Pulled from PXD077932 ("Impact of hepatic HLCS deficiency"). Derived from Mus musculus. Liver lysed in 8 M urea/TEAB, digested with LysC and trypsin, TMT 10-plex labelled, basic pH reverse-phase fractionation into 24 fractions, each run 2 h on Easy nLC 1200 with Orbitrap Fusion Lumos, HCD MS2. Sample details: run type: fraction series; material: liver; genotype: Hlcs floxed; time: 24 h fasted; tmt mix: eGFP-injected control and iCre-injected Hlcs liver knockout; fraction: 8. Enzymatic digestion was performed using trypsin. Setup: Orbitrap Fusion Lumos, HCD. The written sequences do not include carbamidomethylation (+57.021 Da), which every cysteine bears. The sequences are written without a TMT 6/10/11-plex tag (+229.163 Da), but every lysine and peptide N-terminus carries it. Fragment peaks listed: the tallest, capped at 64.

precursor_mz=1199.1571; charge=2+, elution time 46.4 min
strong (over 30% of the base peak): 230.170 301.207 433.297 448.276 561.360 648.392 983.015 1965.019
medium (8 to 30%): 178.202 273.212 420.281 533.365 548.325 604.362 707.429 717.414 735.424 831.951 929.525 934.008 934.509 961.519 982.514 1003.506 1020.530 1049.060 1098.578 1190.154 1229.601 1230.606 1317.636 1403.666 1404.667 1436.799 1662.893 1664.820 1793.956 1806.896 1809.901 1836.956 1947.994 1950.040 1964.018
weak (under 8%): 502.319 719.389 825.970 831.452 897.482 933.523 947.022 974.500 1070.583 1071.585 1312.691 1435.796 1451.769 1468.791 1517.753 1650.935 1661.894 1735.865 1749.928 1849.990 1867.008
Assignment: AFLSSPEHVNRPINGN[+0.9840]GK selected as M+1
Probability: 85%
Lower-ranked matches: AFLSSPEHVNRPIN[+0.9840]GNGK selected as M+1 [5%]
PTMs: deamidation on N16 | Chemical formula: C100[13C]8H172N28[15N]2O31 | Share of listed intensity explained: 72% | Cleavages seen: 11 of 17 | Stretches of unproven order: P6-E7, V9-R11, P12-I13, N14-G15, G17-K18
Fragment annotation, assuming the first: 230.170 cleaved tag | 273.212 a1+ | 301.207 b1+ | 420.281 a2+ | 433.297 y2+ | 448.276 b2+ | 533.365 a3+ | 548.325 y3+ | 561.360 b3+ | 648.392 b4+ | 707.429 a5+ | 717.414 b5-H2O+ | 719.389 y5+ | 735.424 b5+ | 831.452 y13++ | 831.951 y13++ M+1 | 929.525 y7+ | 933.523 a7+ | 961.519 b7+ | 982.514 b16++ | 983.015 b16++ M+1 | 1070.583 a8+ | 1071.585 a8+ M+1 | 1098.578 b8+ | 1190.154 prec-NH3++ | 1435.796 y11+ | 1436.799 y11+ M+1 | 1661.894 y13+ | 1662.893 y13+ M+1 | 1964.018 b16+ | 1965.019 b16+ M+1